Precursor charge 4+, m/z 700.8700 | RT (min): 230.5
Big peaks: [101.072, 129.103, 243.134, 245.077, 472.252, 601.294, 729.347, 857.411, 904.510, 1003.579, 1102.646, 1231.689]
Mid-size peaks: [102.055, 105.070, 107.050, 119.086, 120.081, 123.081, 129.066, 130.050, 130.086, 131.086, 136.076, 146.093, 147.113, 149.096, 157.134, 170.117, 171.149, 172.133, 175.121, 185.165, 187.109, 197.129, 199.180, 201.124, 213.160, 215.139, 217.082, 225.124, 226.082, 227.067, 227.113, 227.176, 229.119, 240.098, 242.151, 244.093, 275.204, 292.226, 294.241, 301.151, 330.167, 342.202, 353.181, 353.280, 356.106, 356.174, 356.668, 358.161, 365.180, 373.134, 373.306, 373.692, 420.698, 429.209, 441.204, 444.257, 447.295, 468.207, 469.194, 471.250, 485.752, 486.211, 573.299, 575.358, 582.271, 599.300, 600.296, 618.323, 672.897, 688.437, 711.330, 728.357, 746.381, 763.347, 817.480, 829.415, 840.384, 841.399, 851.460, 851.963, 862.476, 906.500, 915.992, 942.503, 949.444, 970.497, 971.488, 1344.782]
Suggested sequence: SRDLEQQLQ(+0.98)DELLEVVSELQTAKK, 80%; SRDLEQQLQDELLEVVSELQTAKK with an M+1 precursor, 15%
Source protein: Rho GTPase-activating protein 4 (ARHGAP4, P98171); Residues: 146-169; Precursor neutral mass: 2799.451 Da
Annotation for the first candidate: 101.072 imm Q, 102.055 imm E, 129.103 y1-H2O, 130.086 y1-NH3, 147.113 y1, 187.109 VS internal, 199.180 LL-CO internal, 201.124 DL-CO internal, 215.139 LE-CO internal, 217.082 SE internal, 225.124 LE-H2O internal, 227.113 b2-NH3, 227.176 LL internal, 229.119 DL internal, 242.151 QL internal, 243.134 LE internal, 245.077 Q(+0.98)D internal, 275.204 y2, 301.151 b5(2+), 330.167 SEL internal, 342.202 LEV internal, 356.174 b6-H2O(2+), 356.668 b6-NH3(2+), 358.161 DLE internal, 365.180 b6(2+), 420.698 b7-NH3(2+), 429.209 b7(2+), 444.257 a4, 447.295 y4, 472.252 b4, 485.752 b8(2+), 573.299 a5, 575.358 y5, 601.294 b5, 672.897 y12(2+), 688.437 y6, 729.347 b6, 817.480 y7, 829.415 a7, 840.384 b7-NH3, 841.399 b14-NH3(2+), 851.460 y15(2+), 851.963 y15(2+)+i, 857.411 b7, 904.510 y8, 915.992 y16(2+), 942.503 a8, 970.497 b8, 1003.579 y9, 1102.646 y10, 1231.689 y11, 1344.782 y12

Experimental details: Species: Homo sapiens. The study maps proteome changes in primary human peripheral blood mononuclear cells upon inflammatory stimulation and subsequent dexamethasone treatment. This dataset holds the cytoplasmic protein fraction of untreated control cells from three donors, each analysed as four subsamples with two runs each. Sample details: material: peripheral blood mononuclear cells; treatment: untreated control; extract: cytoplasmic proteins; method: LC-MS/MS, Q Exactive. Cleaved with trypsin. Fragmentation | HCD.